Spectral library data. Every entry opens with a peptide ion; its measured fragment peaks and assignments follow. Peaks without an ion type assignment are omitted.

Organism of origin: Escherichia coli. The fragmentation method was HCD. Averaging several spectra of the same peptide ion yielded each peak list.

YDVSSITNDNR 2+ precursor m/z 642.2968
136.0755	100	imm. Y
158.0923	6	y1-NH3
175.1189	16	y1
251.1022	27	a2
272.1349	10	y2-NH3
279.0970	46	b2
284.1237	14	int(DVS-H2O)
289.1614	39	y2
302.1340	5	int(DVS)
331.1241	11	int(TND)
518.2298	5	y4
619.2791	20	y5
732.3633	9	y6
819.3942	16	y7
906.4260	28	y8
1005.4945	7	y9
P(correct): 99%

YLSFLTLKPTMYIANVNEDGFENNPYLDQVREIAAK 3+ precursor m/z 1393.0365
289.1872	10	y3
346.1763	8	b3-H2O
364.1865	8	b3
493.2477	11	b4-H2O
511.2555	7	b4
596.3456	6	a5
624.3388	7	b5
687.4154	10	y6
701.8879	11	y12++
707.3770	22	b6-H2O
725.3881	12	b6
815.9307	5	y14++
820.4627	16	b7-H2O
838.4716	10	b7
914.5441	28	y8
966.5666	6	b8
982.4992	21	y17++
1029.5717	16	y9
1142.6544	9	y10
1303.6353	5	y23++
1385.7397	6	y12-NH3
1387.3542	8	precursor-NH3+++
1402.7712	35	y12
1458.7712	9	b12
1516.8055	9	y13
1571.8450	7	b13
1597.7584	15	y28-NH3++
1606.2654	43	y28++
1606.7661	100	y28++ isotope
1630.8538	11	y14
1642.8994	8	b14
1661.8011	7	y29-NH3++
1670.3123	14	y29++
1670.8116	35	y29++ isotope
1759.8992	8	y15
1777.3743	8	y31++
1963.9976	20	y17
2079.0085	6	y18
2322.0969	8	y20
P(correct): 99%

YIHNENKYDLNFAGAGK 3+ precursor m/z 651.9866
120.0812	22	imm. F
129.1024	80	y1-H2O
130.0867	17	y1-NH3
136.0758	100	imm. Y
147.1129	26	y1
186.1238	6	y2-H2O
201.1235	8	int(DL-CO)
204.1344	19	y2
228.1343	6	int(LN)
229.1182	7	int(DL)
249.1599	31	a2
252.1097	11	int(HN)
275.1708	6	y3
332.1928	16	y4
396.2026	5	b3-H2O
403.2313	14	y5
414.2139	10	b3
520.2764	7	int(KYDL)
550.2989	12	y6
559.9370	13	y15+++
664.3433	12	y7
770.8706	6	y14++
771.3543	5	b6
777.4254	9	y8
839.4023	9	y15++
892.4550	12	y9
1055.5117	8	y10
P(correct): 99%

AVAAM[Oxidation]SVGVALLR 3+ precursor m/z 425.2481
112.0876	11	imm. R-NH3
158.0928	17	y1-NH3
171.1134	12	b2
175.1190	100	y1
271.1774	11	y2-NH3
288.2039	12	y2
401.2877	23	y3
472.3245	61	y4
628.4156	13	y6
P(correct): 99%